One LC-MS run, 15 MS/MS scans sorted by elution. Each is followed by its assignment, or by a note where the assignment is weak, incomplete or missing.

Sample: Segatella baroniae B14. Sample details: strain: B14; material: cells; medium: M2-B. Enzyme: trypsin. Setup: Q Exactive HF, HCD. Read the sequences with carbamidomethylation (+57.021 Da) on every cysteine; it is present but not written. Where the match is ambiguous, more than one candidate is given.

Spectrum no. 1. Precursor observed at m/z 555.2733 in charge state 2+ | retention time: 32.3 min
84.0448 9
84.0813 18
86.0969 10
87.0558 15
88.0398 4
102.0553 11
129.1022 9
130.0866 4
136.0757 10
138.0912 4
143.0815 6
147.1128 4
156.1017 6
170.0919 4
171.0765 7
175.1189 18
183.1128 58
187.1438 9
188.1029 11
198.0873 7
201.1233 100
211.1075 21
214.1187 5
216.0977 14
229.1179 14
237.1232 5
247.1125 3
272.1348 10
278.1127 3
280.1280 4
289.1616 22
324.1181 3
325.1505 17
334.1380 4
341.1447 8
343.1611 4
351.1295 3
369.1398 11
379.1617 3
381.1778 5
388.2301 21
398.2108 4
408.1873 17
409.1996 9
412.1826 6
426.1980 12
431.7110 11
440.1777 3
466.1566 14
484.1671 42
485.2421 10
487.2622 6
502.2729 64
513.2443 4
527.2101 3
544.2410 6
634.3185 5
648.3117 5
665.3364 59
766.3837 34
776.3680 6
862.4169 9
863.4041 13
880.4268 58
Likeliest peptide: EVNTYNVNR selected as M+1
How sure: 99%
Modified residues: none
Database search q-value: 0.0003
Marked peaks:
* 84.0448 = Imm-E-H2O
* 87.0558 = Imm-N
* 102.0553 = a1
* 136.0757 = Imm-Y
* 175.1189 = y1
* 188.1029 = internal-NT-CO
* 198.0873 = internal-NT-H2O
* 201.1233 = a2
* 211.1075 = b2-H2O
* 214.1187 = internal-VN
* 216.0977 = internal-NT
* 229.1179 = b2
* 272.1348 = y2-NH3
* 278.1127 = internal-YN
* 289.1616 = y2
* 325.1505 = b3-H2O
* 343.1611 = b3
* 379.1617 = internal-NTY
* 388.2301 = y3
* 426.1980 = b4-H2O
* 431.7110 = y7-H2O++
* 485.2421 = y4-NH3
* 502.2729 = y4
* 648.3117 = y5-NH3
* 665.3364 = y5
* 766.3837 = y6
* 862.4169 = y7-H2O
* 863.4041 = y7-NH3
* 880.4268 = y7

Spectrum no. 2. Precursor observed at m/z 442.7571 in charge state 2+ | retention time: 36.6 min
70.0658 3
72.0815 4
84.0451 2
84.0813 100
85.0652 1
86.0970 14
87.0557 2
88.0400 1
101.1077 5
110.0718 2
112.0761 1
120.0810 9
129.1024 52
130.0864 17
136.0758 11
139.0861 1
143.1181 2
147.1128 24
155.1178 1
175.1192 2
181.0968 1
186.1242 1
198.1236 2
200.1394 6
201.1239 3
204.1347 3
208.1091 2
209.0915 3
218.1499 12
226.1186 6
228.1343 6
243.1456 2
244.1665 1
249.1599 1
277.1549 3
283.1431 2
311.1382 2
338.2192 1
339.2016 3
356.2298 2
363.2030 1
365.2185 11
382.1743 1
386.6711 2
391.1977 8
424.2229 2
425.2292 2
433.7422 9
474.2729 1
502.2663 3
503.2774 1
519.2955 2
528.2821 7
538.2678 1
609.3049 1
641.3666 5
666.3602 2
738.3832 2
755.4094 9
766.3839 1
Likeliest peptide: KNLYFAK selected as M+1
How sure: 99%
Modified residues: none
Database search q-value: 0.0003
Marked peaks:
* 84.0813 = Imm-K-NH3
* 86.0970 = Imm-L/I
* 87.0557 = Imm-N
* 101.1077 = a1
* 120.0810 = Imm-F
* 129.1024 = y1-H2O
* 130.0864 = y1-NH3
* 136.0758 = Imm-Y
* 147.1128 = y1
* 200.1394 = y2-H2O
* 201.1239 = y2-NH3
* 218.1499 = y2
* 226.1186 = b2-NH3
* 228.1343 = internal-NL
* 243.1456 = b2
* 249.1599 = internal-LY-CO
* 277.1549 = internal-LY
* 283.1431 = internal-YF-CO
* 311.1382 = internal-YF
* 338.2192 = b3-H2O
* 339.2016 = b3-NH3
* 356.2298 = b3
* 365.2185 = y3
* 382.1743 = internal-YFA
* 391.1977 = internal-NLY
* 424.2229 = internal-LYF
* 433.7422 = p-NH3++
* 502.2663 = b4-NH3
* 519.2955 = b4
* 528.2821 = y4
* 538.2678 = internal-NLYF
* 641.3666 = y5
* 666.3602 = b5
* 738.3832 = y6-NH3
* 755.4094 = y6

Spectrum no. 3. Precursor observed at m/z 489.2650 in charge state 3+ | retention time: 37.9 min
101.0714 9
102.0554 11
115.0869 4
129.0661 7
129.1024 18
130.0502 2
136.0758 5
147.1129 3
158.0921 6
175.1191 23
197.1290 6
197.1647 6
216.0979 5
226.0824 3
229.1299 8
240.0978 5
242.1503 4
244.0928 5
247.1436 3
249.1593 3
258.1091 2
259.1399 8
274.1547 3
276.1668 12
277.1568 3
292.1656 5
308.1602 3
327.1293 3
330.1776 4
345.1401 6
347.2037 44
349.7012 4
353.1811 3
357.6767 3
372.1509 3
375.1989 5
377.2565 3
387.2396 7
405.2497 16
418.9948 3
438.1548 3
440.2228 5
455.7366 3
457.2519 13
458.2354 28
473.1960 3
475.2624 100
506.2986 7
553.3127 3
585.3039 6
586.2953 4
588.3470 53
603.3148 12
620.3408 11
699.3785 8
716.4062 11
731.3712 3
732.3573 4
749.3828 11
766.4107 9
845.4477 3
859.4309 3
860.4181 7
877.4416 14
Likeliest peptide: KYLTNEQIQATR selected as M+1
How sure: 99%
Modified residues: none
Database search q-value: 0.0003
Marked peaks:
* 101.0714 = Imm-Q
* 102.0554 = Imm-E
* 136.0758 = Imm-Y
* 158.0921 = y1-NH3
* 175.1191 = y1
* 216.0979 = internal-TN
* 226.0824 = internal-NE-H2O
* 229.1299 = y4-H2O++
* 240.0978 = internal-EQ-H2O
* 242.1503 = internal-QI
* 244.0928 = internal-NE
* 249.1593 = internal-YL-CO
* 258.1091 = internal-EQ
* 259.1399 = y2-NH3
* 274.1547 = b2-H2O
* 276.1668 = y2
* 277.1568 = internal-YL
* 292.1656 = b2
* 327.1293 = internal-TNE-H2O
* 330.1776 = y3-NH3
* 345.1401 = internal-TNE
* 347.2037 = y3
* 349.7012 = y6-H2O++
* 372.1509 = internal-NEQ
* 375.1989 = b6++
* 377.2565 = a3
* 387.2396 = b3-H2O
* 405.2497 = b3
* 457.2519 = y4-H2O
* 458.2354 = y4-NH3
* 473.1960 = internal-TNEQ
* 475.2624 = y4
* 506.2986 = b4
* 588.3470 = y5
* 603.3148 = b5-NH3
* 620.3408 = b5
* 699.3785 = y6-NH3
* 716.4062 = y6
* 731.3712 = b6-H2O
* 732.3573 = b6-NH3
* 749.3828 = b6
* 845.4477 = y7
* 859.4309 = b7-H2O
* 860.4181 = b7-NH3
* 877.4416 = b7

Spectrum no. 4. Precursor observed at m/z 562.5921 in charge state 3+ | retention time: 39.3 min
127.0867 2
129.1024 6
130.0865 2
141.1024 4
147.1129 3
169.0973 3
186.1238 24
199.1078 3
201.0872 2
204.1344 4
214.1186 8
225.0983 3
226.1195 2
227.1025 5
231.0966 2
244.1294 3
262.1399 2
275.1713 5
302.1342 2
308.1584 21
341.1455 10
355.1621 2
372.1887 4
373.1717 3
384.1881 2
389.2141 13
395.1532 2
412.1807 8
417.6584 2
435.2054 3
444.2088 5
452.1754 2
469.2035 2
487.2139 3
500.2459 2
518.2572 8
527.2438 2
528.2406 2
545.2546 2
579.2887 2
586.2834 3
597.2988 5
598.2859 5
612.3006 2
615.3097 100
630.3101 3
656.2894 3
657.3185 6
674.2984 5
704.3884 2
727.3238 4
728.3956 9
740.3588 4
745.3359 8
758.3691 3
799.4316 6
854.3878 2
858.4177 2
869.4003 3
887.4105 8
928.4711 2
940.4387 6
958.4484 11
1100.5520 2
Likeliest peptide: SHENDNHFVLTEDK selected as M+1
How sure: 80%
Marked peaks:
* 129.1024 = y1-H2O
* 130.0865 = y1-NH3
* 147.1129 = y1
* 225.0983 = b2
* 244.1294 = y2-H2O
* 262.1399 = y2
* 373.1717 = y3-H2O
* 417.6584 = b7++
* 704.3884 = y6

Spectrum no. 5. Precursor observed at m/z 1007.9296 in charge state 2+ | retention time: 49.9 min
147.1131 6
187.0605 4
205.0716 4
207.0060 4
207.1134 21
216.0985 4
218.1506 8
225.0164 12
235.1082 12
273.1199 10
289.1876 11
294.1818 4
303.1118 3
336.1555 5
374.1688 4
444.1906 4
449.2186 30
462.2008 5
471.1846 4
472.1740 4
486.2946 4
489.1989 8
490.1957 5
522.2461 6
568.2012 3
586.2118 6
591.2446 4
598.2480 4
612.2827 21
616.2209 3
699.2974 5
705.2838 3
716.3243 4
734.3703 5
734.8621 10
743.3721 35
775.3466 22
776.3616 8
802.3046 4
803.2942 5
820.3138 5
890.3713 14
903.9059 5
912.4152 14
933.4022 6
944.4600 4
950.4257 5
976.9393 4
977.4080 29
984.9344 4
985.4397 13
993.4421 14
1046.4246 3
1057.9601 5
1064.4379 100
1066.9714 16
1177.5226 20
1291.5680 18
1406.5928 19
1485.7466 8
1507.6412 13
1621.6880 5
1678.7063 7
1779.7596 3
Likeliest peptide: AYTGNTDNISSDYYCAAK selected as M+1
How sure: 99%
Modified residues: only the fixed ones
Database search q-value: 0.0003
Marked peaks:
* 147.1131 = y1
* 207.1134 = a2
* 216.0985 = internal-NT
* 218.1506 = y2
* 235.1082 = b2
* 273.1199 = internal-TGN
* 289.1876 = y3
* 303.1118 = internal-CAA
* 336.1555 = b3
* 374.1688 = internal-TGNT
* 449.2186 = y4
* 490.1957 = b5-NH3
* 591.2446 = b6-NH3
* 612.2827 = y5
* 705.2838 = b7-H2O
* 775.3466 = y6
* 820.3138 = b8-NH3
* 890.3713 = y7
* 933.4022 = b9-NH3
* 950.4257 = b9
* 977.4080 = y8
* 1046.4246 = y9-H2O
* 1064.4379 = y9
* 1177.5226 = y10
* 1291.5680 = y11
* 1406.5928 = y12
* 1507.6412 = y13
* 1621.6880 = y14
* 1678.7063 = y15
* 1779.7596 = y16

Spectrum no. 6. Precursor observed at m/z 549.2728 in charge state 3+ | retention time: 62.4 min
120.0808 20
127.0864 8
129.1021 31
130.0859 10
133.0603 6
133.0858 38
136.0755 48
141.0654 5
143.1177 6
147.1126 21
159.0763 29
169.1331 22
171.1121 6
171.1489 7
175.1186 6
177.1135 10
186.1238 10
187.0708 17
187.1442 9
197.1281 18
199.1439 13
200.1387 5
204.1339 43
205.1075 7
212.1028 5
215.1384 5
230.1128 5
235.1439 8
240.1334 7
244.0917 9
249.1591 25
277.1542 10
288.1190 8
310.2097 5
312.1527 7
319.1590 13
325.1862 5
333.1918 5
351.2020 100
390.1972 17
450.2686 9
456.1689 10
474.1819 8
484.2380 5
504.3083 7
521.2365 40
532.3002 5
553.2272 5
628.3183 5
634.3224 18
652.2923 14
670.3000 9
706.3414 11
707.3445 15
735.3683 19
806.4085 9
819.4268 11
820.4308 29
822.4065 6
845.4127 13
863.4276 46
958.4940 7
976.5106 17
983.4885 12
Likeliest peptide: DATGEPVIGATIMAN[Deamidated]GK
How sure: 99%
Modified residues: deamidation on N15
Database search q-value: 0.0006
Marked peaks:
* 129.1021 = y1-H2O
* 130.0859 = y1-NH3
* 147.1126 = y1
* 159.0763 = a2
* 186.1238 = y2-H2O
* 187.0708 = b2
* 204.1339 = y2
* 212.1028 = internal-ATG-H2O
* 230.1128 = internal-ATG
* 244.0917 = internal-AN[Deamidated]G
* 288.1190 = b3
* 310.2097 = internal-PVI
* 319.1590 = y3
* 390.1972 = y4
* 456.1689 = b5-H2O
* 474.1819 = b5
* 521.2365 = y5
* 553.2272 = b6-H2O
* 634.3224 = y6
* 652.2923 = b7-H2O
* 670.3000 = b7
* 735.3683 = y7
* 806.4085 = y8
* 845.4127 = y9-H2O
* 863.4276 = y9
* 958.4940 = y10-H2O
* 976.5106 = y10

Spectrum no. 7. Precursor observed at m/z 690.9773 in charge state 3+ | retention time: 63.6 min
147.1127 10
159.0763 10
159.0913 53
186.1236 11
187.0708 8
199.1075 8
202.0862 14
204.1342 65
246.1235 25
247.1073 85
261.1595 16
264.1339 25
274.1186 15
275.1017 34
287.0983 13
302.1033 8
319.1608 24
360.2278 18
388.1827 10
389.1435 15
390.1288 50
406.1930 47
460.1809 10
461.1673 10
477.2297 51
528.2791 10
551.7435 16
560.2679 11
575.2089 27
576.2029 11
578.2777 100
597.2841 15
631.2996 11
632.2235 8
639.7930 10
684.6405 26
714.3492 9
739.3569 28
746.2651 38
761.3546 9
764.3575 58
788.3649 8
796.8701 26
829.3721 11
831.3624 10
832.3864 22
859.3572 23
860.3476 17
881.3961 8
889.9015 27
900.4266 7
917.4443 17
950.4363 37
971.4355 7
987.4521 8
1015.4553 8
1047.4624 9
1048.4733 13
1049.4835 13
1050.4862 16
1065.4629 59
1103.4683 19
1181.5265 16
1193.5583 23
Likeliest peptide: QYDADGNLKDWWTASDGK selected as M+1
How sure: 99%
Modified residues: none
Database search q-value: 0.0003
Marked peaks:
* 147.1127 = y1
* 159.0763 = internal-AS
* 159.0913 = Imm-W
* 186.1236 = y2-H2O
* 187.0708 = internal-DA
* 204.1342 = y2
* 264.1339 = a2
* 274.1186 = b2-H2O
* 275.1017 = b2-NH3
* 287.0983 = internal-DGN
* 319.1608 = y3
* 388.1827 = y4-H2O
* 389.1435 = b3-H2O
* 390.1288 = b3-NH3
* 406.1930 = y4
* 460.1809 = b4-H2O
* 461.1673 = b4-NH3
* 477.2297 = y5
* 551.7435 = b10-H2O++
* 560.2679 = y6-H2O
* 575.2089 = b5-H2O
* 578.2777 = y6
* 597.2841 = y10++
* 684.6405 = p-H2O+++
* 739.3569 = y13++
* 764.3575 = y7
* 796.8701 = y14++
* 832.3864 = y15++
* 859.3572 = b8-H2O
* 860.3476 = b8-NH3
* 881.3961 = y16-NH3++
* 889.9015 = y16++
* 950.4363 = y8
* 971.4355 = y17++
* 987.4521 = b9-H2O
* 1065.4629 = y9
* 1103.4683 = b10-NH3
* 1193.5583 = y10

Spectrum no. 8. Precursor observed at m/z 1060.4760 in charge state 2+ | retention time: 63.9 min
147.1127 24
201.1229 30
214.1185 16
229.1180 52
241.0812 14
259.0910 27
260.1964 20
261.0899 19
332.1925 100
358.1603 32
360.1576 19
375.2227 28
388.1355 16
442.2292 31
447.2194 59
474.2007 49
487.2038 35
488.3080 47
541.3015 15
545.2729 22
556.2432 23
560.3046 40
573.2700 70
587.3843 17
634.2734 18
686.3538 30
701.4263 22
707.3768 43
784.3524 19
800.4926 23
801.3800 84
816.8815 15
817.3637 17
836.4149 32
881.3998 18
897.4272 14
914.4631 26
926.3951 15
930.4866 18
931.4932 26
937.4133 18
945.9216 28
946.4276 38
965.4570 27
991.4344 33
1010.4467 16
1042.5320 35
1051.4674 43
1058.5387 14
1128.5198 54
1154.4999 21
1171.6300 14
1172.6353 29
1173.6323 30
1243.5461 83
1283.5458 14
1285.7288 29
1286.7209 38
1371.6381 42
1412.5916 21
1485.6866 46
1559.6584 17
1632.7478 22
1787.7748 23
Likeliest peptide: VEEEFNKDYEEFLDGQK selected as M+1
How sure: 99%
Modified residues: none
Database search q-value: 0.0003
Marked peaks:
* 147.1127 = y1
* 201.1229 = a2
* 229.1180 = b2
* 241.0812 = internal-EE-H2O
* 259.0910 = internal-EE
* 332.1925 = y3
* 358.1603 = b3
* 388.1355 = internal-EEE
* 447.2194 = y4
* 487.2038 = b4
* 560.3046 = y5
* 634.2734 = b5
* 707.3768 = y6
* 816.8815 = y13++
* 836.4149 = y7
* 881.3998 = y14++
* 937.4133 = y15-NH3++
* 945.9216 = y15++
* 946.4276 = y15++ M+1
* 965.4570 = y8
* 991.4344 = b8
* 1010.4467 = y16++
* 1051.4674 = p-NH3++
* 1128.5198 = y9
* 1154.4999 = b9
* 1243.5461 = y10
* 1283.5458 = b10
* 1371.6381 = y11
* 1412.5916 = b11
* 1485.6866 = y12
* 1559.6584 = b12
* 1632.7478 = y13
* 1787.7748 = b14

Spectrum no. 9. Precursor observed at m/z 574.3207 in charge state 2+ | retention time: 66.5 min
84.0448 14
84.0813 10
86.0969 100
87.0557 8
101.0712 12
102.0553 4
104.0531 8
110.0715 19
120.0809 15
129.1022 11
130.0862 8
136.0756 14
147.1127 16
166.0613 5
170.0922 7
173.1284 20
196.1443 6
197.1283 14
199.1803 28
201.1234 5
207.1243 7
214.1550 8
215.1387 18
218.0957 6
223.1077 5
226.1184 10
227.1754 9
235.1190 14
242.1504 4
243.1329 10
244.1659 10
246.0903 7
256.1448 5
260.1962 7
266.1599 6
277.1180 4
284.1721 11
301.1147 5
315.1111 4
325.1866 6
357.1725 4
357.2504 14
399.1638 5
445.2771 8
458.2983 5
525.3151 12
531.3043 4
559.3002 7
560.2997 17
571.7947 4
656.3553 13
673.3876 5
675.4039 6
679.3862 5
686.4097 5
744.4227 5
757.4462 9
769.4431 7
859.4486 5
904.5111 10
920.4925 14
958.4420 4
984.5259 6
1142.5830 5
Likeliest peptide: [Formyl]-NITLGYTLPK
How sure: 70%
Alternative assignments: NIT[Formyl]LGYTLPK (5%)
These differ only in where the modification sits.
Marked peaks, assuming the first:
* 84.0813 = Imm-K-NH3
* 86.0969 = Imm-L/I
* 87.0557 = Imm-N
* 129.1022 = y1-H2O
* 130.0862 = y1-NH3
* 136.0756 = Imm-Y
* 147.1127 = y1
* 244.1659 = y2
* 357.2504 = y3
* 458.2983 = y4

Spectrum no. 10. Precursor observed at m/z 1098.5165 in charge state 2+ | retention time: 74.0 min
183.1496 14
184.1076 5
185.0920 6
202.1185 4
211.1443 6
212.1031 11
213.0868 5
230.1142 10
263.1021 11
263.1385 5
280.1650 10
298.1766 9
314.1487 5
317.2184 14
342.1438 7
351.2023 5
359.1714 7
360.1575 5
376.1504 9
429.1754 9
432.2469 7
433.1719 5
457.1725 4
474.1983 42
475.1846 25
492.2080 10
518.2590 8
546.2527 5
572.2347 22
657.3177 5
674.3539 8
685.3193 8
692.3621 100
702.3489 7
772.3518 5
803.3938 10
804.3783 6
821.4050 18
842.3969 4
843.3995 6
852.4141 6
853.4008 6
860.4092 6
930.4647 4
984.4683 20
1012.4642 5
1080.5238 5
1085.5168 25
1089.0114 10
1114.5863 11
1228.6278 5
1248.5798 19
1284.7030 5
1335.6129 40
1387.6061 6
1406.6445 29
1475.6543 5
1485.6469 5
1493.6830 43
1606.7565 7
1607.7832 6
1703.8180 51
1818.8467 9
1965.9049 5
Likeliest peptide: QTFDPLSASYTYEPYDGLK selected as M+1
How sure: 99%
Modified residues: none
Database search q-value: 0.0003
Marked peaks:
* 183.1496 = internal-PL-CO
* 202.1185 = a2
* 211.1443 = internal-PL
* 212.1031 = b2-H2O
* 213.0868 = b2-NH3
* 230.1142 = b2
* 263.1021 = internal-FD
* 280.1650 = internal-PLS-H2O
* 298.1766 = internal-PLS
* 317.2184 = y3
* 359.1714 = b3-H2O
* 360.1575 = b3-NH3
* 376.1504 = internal-PYD
* 432.2469 = y4
* 433.1719 = internal-PYDG
* 474.1983 = b4-H2O
* 475.1846 = b4-NH3
* 492.2080 = b4
* 546.2527 = internal-PYDGL
* 572.2347 = b5-NH3
* 674.3539 = y6-H2O
* 685.3193 = b6-NH3
* 692.3621 = y6
* 702.3489 = b6
* 772.3518 = b7-NH3
* 803.3938 = y7-H2O
* 804.3783 = y7-NH3
* 821.4050 = y7
* 852.4141 = y15++
* 860.4092 = b8
* 984.4683 = y8
* 1085.5168 = y9
* 1089.0114 = p-H2O++
* 1248.5798 = y10
* 1335.6129 = y11
* 1406.6445 = y12
* 1485.6469 = b13-H2O
* 1493.6830 = y13
* 1606.7565 = y14
* 1703.8180 = y15
* 1818.8467 = y16
* 1965.9049 = y17

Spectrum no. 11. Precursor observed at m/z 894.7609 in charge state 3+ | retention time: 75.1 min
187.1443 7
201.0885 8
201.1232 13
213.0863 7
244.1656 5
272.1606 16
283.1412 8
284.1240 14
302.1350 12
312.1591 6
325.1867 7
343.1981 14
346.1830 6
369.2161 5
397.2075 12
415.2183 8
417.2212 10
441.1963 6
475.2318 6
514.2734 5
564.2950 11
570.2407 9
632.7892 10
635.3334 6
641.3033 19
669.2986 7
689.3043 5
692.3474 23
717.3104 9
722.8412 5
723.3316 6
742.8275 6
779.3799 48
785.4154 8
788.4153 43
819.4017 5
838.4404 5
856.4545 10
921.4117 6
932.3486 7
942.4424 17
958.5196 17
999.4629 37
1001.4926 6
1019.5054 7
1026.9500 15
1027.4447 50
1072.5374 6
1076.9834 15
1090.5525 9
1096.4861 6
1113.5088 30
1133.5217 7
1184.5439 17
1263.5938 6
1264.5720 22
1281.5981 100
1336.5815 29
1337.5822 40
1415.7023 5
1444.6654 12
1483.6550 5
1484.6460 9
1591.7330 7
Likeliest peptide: SIAALSGNAAYAFYPANGYSGAFAGNR selected as M+1
How sure: 99%
Modified residues: none
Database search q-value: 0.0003
Marked peaks:
* 201.1232 = b2
* 244.1656 = a3
* 272.1606 = b3
* 283.1412 = internal-PAN
* 325.1867 = b4-H2O
* 343.1981 = b4
* 346.1830 = y3
* 417.2212 = y4
* 564.2950 = y5
* 632.7892 = y13-NH3++
* 641.3033 = y13++
* 692.3474 = y7
* 722.8412 = y14++
* 779.3799 = y8
* 785.4154 = b9
* 838.4404 = b10-H2O
* 856.4545 = b10
* 942.4424 = y9
* 999.4629 = y10
* 1072.5374 = b12-H2O
* 1090.5525 = b12
* 1096.4861 = y11-NH3
* 1113.5088 = y11
* 1184.5439 = y12
* 1263.5938 = y13-H2O
* 1264.5720 = y13-NH3
* 1281.5981 = y13
* 1444.6654 = y14
* 1591.7330 = y15

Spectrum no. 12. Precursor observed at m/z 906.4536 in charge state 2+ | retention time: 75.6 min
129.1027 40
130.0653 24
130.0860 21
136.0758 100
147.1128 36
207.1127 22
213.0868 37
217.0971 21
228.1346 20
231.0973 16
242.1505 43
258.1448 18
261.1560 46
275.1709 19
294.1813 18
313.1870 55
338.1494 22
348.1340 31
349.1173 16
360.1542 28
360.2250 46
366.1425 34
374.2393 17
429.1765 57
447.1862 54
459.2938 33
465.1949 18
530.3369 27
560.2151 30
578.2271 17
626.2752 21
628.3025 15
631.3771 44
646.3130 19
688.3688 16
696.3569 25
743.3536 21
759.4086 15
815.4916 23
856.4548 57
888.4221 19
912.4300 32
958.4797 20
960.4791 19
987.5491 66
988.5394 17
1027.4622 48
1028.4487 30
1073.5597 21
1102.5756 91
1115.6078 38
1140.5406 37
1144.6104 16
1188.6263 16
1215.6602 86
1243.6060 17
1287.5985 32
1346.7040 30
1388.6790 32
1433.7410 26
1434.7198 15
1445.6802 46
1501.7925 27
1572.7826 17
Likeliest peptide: ETFSMLDGDALTAVVNK selected as M+1
How sure: 99%
Modified residues: none
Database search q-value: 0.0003
Marked peaks:
* 129.1027 = y1-H2O
* 130.0860 = y1-NH3
* 147.1128 = y1
* 213.0868 = b2-H2O
* 231.0973 = b2
* 261.1560 = y2
* 313.1870 = internal-VVN
* 360.1542 = b3-H2O
* 360.2250 = y3
* 447.1862 = b4-H2O
* 459.2938 = y4
* 465.1949 = b4
* 530.3369 = y5
* 578.2271 = b5-H2O
* 631.3771 = y6
* 815.4916 = y8
* 987.5491 = y10
* 1102.5756 = y11
* 1215.6602 = y12
* 1346.7040 = y13
* 1433.7410 = y14

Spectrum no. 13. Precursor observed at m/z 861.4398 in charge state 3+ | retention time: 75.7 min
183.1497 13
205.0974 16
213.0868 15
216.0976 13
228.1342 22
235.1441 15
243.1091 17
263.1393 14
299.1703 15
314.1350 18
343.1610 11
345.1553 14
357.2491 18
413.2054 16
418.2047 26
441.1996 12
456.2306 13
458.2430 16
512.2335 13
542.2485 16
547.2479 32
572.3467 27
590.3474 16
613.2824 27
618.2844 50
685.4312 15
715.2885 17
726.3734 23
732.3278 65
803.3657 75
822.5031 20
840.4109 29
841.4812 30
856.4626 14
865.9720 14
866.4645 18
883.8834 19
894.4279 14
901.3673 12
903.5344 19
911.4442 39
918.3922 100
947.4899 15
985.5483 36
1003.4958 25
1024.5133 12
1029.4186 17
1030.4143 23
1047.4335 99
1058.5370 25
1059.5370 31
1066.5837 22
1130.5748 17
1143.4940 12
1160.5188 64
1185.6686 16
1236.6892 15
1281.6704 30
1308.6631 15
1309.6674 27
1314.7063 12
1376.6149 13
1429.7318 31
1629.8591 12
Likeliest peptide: FGANLNAYTSIDETVYHIGSAPIK selected as M+1
How sure: 85%
Modified residues: none
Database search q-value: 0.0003
Marked peaks:
* 205.0974 = b2
* 357.2491 = y3
* 572.3467 = y6
* 685.4312 = y7
* 947.4899 = y17++
* 985.5483 = y9
* 1185.6686 = y11
* 1314.7063 = y12
* 1429.7318 = y13
* 1629.8591 = y15

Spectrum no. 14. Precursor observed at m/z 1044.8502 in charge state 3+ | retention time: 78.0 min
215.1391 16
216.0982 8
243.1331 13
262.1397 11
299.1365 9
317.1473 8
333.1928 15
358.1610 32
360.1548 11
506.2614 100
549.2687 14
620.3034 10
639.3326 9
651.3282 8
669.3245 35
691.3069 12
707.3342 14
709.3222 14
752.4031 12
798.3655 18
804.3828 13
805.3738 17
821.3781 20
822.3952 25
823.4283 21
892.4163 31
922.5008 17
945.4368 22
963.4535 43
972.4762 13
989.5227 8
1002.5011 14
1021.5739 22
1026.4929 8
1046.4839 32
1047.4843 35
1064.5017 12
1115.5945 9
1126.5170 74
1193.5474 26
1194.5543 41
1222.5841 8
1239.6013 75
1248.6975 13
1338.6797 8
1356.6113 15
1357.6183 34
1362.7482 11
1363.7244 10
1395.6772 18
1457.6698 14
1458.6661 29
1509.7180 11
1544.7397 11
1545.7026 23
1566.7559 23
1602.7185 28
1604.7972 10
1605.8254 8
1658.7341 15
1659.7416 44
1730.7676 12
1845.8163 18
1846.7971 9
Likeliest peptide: TNTYTQIGNASSITLGNGVIYAANSATDWK selected as M+1
How sure: 99%
Modified residues: none
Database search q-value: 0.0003
Marked peaks:
* 215.1391 = internal-IT
* 216.0982 = b2
* 299.1365 = b3-H2O
* 317.1473 = b3
* 333.1928 = y2
* 360.1548 = internal-NASS
* 506.2614 = internal-YTQI
* 549.2687 = y4
* 620.3034 = y5
* 691.3069 = b6-H2O
* 707.3342 = y6
* 709.3222 = b6
* 804.3828 = b7-H2O
* 805.3738 = b7-NH3
* 821.3781 = y7
* 822.3952 = b7
* 892.4163 = y8
* 945.4368 = y9-H2O
* 963.4535 = y9
* 1046.4839 = b10-H2O
* 1047.4843 = b10-NH3
* 1064.5017 = b10
* 1126.5170 = y10
* 1222.5841 = y11-NH3
* 1239.6013 = y11
* 1338.6797 = y12
* 1395.6772 = y13
* 1566.7559 = y15
* 1604.7972 = b16-H2O

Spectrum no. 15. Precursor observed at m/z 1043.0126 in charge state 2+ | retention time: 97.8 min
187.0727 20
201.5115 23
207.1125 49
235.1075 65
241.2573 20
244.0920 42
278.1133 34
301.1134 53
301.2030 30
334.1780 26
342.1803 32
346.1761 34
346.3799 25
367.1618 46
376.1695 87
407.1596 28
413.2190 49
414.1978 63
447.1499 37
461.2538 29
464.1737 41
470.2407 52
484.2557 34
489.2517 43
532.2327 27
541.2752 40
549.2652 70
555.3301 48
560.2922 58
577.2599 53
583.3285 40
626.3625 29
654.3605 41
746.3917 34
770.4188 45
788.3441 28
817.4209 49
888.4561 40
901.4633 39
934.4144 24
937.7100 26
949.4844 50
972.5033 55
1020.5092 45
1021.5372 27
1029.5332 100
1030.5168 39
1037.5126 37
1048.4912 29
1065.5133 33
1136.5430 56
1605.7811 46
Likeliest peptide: YNEGLPMFIAPLMAGIYAN
How sure: 90%
Modified residues: none
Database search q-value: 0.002
Marked peaks:
* 187.0727 = y2-NH3
* 278.1133 = b2
* 301.1134 = internal-NEG
* 334.1780 = internal-GIY
* 367.1618 = y3
* 376.1695 = internal-PMF
* 407.1596 = b3
* 413.2190 = internal-APLM
* 414.1978 = internal-NEGL
* 447.1499 = b4-NH3
* 464.1737 = b4
* 470.2407 = internal-PLMAG
* 489.2517 = internal-LPMF
* 549.2652 = a5
* 560.2922 = internal-PMFIA
* 577.2599 = b5
* 583.3285 = internal-PLMAGI
* 788.3441 = b7-NH3
* 934.4144 = b8-H2O
* 949.4844 = y9
* 1020.5092 = y10
* 1037.5126 = a9
* 1048.4912 = b9-NH3
* 1065.5133 = b9
* 1136.5430 = b10
* 1605.7811 = b15